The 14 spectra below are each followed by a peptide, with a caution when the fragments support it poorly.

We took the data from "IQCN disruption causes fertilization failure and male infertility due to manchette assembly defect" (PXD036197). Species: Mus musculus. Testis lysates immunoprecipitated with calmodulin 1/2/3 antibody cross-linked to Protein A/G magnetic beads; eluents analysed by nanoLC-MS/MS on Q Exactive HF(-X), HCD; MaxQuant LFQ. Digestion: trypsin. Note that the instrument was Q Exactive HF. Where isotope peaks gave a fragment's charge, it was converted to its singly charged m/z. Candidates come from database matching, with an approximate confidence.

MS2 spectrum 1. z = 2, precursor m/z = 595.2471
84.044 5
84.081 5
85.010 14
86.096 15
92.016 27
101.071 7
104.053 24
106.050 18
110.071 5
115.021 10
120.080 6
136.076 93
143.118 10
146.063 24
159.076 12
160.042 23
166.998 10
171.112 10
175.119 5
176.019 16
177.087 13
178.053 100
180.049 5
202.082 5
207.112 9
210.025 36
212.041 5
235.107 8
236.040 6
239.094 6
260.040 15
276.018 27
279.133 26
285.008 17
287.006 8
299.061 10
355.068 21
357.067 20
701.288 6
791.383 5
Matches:
1) MTQSPSSMYAS	0.60
2) something unlisted	0.40
Annotation: 84.044 is immonium Q-NH3; 101.071 is immonium Q; 104.053 is immonium M; 106.050 is y1; 136.076 is immonium Y; 159.076 is y2-H2O; 177.087 is y2; 701.288 is b7-H2O

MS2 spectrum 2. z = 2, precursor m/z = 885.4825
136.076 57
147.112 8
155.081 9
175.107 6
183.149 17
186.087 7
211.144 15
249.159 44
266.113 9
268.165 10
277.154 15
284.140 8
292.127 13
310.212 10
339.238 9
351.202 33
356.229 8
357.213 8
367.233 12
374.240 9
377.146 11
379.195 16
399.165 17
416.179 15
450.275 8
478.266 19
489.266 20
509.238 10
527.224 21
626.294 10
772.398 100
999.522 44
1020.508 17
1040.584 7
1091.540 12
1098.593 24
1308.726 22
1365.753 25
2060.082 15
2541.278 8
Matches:
1) LYQGPIVLNPWDQVK	0.99
Annotation: 136.076 is immonium Y; 147.112 is y1; 155.081 is int GP; 183.149 is int PI-CO; 186.087 is int QG; 211.144 is int PI; 249.159 is a2; 268.165 is int GPI; 277.154 is b2; 284.140 is int PW; 292.127 is int YQ; 310.212 is int PIV; 356.229 is y3-H2O; 357.213 is y3-NH3; 367.233 is int GPIV; 374.240 is y3; 399.165 is int PWD; 489.266 is y4; 527.224 is int PWDQ; 626.294 is int PWDQV; 772.398 is y6; 999.522 is y8; 1098.593 is y9; 1308.726 is y11; 1365.753 is y12

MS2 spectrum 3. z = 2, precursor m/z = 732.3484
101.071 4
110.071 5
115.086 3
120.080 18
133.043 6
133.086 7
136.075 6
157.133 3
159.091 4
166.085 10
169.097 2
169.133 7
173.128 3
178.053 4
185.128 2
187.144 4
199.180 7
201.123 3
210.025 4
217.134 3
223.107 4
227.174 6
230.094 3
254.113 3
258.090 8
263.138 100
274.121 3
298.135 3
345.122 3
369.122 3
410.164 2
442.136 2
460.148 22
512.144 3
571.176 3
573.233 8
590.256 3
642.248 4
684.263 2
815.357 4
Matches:
1) ILEPC[Carbamidomethyl]SDLC[Carbamidomethyl]IPF	0.55
2) something unlisted	0.45
Annotation: 120.080 is immonium F; 133.043 is immonium C(cam); 166.085 is y1; 199.180 is a2; 227.174 is b2; 230.094 is int PC[Carbamidomethyl]-CO; 258.090 is int PC[Carbamidomethyl]; 263.138 is y2; 274.121 is int LC[Carbamidomethyl]; 345.122 is int PC[Carbamidomethyl]S; 460.148 is int PC[Carbamidomethyl]SD; 573.233 is int PC[Carbamidomethyl]SDL; 815.357 is b7

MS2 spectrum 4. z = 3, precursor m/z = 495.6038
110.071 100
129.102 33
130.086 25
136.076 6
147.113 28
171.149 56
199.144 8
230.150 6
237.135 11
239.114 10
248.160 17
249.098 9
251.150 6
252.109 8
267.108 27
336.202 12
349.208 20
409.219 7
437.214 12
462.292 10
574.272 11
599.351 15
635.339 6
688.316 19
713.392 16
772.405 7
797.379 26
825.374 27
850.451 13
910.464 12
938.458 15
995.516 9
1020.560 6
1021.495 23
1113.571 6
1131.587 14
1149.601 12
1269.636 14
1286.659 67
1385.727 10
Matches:
1) VVHEGLHNHLTTK	0.99
Annotation: 110.071 is immonium H; 129.102 is y1-H2O; 130.086 is y1-NH3; 147.113 is y1; 171.149 is a2; 199.144 is b2; 230.150 is y2-H2O; 237.135 is int VH; 239.114 is int HE-CO; 248.160 is y2; 249.098 is int HE-H2O; 251.150 is int LH; 252.109 is int HN; 267.108 is int HE; 336.202 is b3; 349.208 is y3; 437.214 is int HEGL; 462.292 is y4; 599.351 is y5; 713.392 is y6; 772.405 is b7; 850.451 is y7; 1020.560 is y9; 1131.587 is y10-H2O; 1149.601 is y10; 1269.636 is y11-NH3; 1286.659 is y11; 1385.727 is y12

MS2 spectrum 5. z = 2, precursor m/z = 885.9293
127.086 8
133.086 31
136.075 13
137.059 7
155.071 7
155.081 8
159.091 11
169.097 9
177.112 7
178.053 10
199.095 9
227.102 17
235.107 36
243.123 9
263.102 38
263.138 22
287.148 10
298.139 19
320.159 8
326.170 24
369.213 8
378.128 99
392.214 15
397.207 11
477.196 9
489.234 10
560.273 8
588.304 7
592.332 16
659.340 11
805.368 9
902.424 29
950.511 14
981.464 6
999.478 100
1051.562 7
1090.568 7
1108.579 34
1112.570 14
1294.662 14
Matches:
1) ARPPGQEMVDELQGPF	0.50
2) EKKEDIFASSPM[Oxidation]SGTK	0.15
3) something unlisted	0.35
Another sequence also explains some of the peaks.
Annotation for the leading candidate: 263.138 is y2; 320.159 is y3; 805.368 is y7

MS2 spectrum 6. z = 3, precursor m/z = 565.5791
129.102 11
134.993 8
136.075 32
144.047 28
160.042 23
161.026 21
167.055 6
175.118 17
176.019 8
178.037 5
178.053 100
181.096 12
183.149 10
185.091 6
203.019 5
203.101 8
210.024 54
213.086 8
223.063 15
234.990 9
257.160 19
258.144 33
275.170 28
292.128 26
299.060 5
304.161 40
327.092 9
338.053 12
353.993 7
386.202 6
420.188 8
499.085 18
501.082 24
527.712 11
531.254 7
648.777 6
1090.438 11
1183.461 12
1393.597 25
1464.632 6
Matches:
1) ETAPLEGDQQQGDER, carrying a sodium ion in place of a proton (+21.982 Da) at an undetermined site	0.90
Annotation: 175.118 is y1; 203.101 is a2; 213.086 is b2-H2O; 304.161 is y2; 527.712 is y9^2; 648.777 is y11^2; 1183.461 is y10; 1393.597 is y12; 1464.632 is y13

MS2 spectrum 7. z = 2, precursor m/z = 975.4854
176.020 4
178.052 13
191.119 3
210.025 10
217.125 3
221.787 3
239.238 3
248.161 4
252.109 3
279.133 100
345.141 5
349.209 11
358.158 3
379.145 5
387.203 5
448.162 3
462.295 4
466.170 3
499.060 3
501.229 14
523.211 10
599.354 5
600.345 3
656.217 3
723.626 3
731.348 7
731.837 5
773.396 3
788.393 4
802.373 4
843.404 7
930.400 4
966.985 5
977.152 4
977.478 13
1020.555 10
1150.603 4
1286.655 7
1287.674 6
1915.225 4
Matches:
1) FAC[Carbamidomethyl]SVVHEGLHNHLTTK	0.99
Annotation: 191.119 is a2; 248.161 is y2; 349.209 is y3; 379.145 is b3; 448.162 is b4-H2O; 462.295 is y4; 466.170 is b4; 599.354 is y5; 843.404 is b15-NH3^2; 930.400 is b8; 966.985 is precursor-NH3^2; 1020.555 is y9; 1286.655 is y11

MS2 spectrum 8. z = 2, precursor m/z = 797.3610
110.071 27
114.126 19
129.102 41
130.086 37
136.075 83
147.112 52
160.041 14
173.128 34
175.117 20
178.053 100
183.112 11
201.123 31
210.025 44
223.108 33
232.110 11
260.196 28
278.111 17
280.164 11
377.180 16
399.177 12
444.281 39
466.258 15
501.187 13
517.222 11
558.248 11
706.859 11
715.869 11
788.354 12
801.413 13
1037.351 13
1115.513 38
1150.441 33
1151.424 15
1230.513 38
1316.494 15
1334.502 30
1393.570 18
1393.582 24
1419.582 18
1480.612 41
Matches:
1) LSYLC[Carbamidomethyl]DC[Carbamidomethyl]ELQHR	0.45
2) something unlisted	0.55
Annotation: 110.071 is immonium H; 136.075 is immonium Y; 173.128 is a2; 175.117 is y1; 183.112 is b2-H2O; 201.123 is b2; 788.354 is precursor-H2O^2; 1230.513 is y9; 1393.582 is y10; 1419.582 is b11; 1480.612 is y11

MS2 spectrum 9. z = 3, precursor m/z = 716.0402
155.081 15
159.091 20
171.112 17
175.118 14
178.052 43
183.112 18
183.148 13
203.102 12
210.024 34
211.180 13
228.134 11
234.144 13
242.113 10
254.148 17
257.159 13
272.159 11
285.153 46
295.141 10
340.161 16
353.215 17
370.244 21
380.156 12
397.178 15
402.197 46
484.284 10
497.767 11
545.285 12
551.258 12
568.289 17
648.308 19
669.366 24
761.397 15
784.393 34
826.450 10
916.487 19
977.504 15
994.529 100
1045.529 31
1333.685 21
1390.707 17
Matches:
1) GLGGIGMGLGPGGQPIDANHLSK	0.90
Annotation: 155.081 is int GP; 171.112 is b2; 228.134 is b3; 234.144 is y2; 257.159 is a4; 285.153 is b4; 340.161 is int PGGQ; 484.284 is y4; 497.767 is y9^2; 568.289 is b7-H2O; 648.308 is int PIDANH; 669.366 is y6; 784.393 is y7; 977.504 is y9-NH3; 994.529 is y9; 1333.685 is y13; 1390.707 is y14

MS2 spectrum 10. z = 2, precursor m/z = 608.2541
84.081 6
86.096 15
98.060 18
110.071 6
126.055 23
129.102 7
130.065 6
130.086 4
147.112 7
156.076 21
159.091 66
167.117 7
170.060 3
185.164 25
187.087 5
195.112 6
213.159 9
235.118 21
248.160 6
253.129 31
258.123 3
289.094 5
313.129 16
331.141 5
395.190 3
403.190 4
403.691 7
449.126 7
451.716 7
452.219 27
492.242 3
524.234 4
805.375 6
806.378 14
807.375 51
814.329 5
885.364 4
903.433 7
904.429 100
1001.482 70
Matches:
1) GSWAC[Carbamidomethyl]C[Carbamidomethyl]QLPH	0.70
2) something unlisted	0.30
Annotation: 86.096 is immonium L/I; 110.071 is immonium H; 156.076 is y1; 159.091 is immonium W; 235.118 is y2-H2O; 253.129 is y2; 313.129 is b3-H2O; 331.141 is b3; 449.126 is int C[Carbamidomethyl]C[Carbamidomethyl]Q; 814.329 is y6; 885.364 is y7

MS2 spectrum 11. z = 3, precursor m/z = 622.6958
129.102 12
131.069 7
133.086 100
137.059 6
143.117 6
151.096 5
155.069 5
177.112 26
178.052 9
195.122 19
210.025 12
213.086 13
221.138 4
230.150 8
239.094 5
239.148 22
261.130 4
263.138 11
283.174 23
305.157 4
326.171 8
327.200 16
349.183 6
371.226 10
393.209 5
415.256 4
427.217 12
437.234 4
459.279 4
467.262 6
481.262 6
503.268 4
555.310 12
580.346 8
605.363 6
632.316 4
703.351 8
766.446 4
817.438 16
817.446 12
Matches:
1) QALLTAPALGLPDLTKPF	0.60
2) something unlisted	0.40
Annotation: 263.138 is y2; 580.346 is b6-H2O; 605.363 is y5; 766.446 is b8; 817.446 is y7

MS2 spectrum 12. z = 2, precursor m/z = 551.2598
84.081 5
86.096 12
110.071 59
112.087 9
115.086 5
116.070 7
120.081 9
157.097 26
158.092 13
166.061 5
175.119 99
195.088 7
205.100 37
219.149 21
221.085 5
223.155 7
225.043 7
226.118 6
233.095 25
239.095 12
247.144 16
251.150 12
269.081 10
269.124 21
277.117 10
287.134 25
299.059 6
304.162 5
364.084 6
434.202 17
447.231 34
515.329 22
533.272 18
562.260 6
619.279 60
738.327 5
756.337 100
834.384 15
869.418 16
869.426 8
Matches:
1) TMLHGDGTNR	0.99
Annotation: 86.096 is immonium L/I; 110.071 is immonium H; 112.087 is immonium R-NH3; 158.092 is y1-NH3; 175.119 is y1; 195.088 is int HG; 205.100 is a2; 223.155 is int LH-CO; 233.095 is b2; 251.150 is int LH; 447.231 is y4; 562.260 is y5; 619.279 is y6; 738.327 is y7-H2O; 756.337 is y7; 869.426 is y8

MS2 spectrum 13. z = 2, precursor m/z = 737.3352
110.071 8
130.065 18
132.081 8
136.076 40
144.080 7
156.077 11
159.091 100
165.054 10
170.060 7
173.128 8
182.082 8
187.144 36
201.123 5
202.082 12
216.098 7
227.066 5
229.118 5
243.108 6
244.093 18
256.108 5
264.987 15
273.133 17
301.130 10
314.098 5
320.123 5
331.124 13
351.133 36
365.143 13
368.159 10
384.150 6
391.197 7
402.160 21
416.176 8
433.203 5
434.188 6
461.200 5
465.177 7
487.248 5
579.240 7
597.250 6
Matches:
1) ASQDISNYLNWY	0.70
2) something unlisted	0.30
Annotation: 136.076 is immonium Y; 159.091 is immonium W; 182.082 is y1; 331.124 is int SQD; 365.143 is int SNY; 368.159 is y2; 384.150 is b4-H2O; 391.197 is int NYL; 402.160 is b4; 465.177 is y3-NH3

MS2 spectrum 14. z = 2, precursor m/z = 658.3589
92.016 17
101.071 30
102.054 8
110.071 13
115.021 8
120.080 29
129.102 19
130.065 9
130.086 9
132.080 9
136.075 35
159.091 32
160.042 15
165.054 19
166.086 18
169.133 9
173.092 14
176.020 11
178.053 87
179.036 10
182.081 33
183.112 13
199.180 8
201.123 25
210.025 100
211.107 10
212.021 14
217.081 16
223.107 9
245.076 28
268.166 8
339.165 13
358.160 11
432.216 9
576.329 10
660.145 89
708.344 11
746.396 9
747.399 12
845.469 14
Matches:
1) EDLLNEITQLK	0.60
2) something unlisted	0.40
Annotation: 101.071 is immonium Q; 102.054 is a1; 129.102 is y1-H2O; 130.086 is y1-NH3; 217.081 is a2; 245.076 is b2; 358.160 is b3; 845.469 is y7